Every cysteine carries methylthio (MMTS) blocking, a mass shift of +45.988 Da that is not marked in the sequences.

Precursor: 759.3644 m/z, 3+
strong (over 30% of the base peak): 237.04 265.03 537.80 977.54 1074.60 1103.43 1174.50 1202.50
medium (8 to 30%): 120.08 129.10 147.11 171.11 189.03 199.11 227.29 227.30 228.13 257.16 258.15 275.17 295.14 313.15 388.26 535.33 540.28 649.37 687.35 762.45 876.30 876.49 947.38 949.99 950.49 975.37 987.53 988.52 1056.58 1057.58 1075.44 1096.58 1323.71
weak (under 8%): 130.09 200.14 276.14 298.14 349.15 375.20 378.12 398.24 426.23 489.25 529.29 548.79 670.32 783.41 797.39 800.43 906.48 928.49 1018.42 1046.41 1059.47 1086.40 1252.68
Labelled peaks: none
Possible peptides: unknown

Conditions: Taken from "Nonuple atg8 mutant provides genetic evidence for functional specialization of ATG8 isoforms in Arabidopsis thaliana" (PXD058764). Taxonomy: Arabidopsis thaliana. Experimental condition: strain: Col-0; material: seedlings, 7-day-old; extract: streptavidin pull-down of biotinylated proteins, on-bead trypsin digest. Digestion was done with trypsin. The measurements used Orbitrap Exploris 480 as the mass spectrometer and HCD for fragmentation.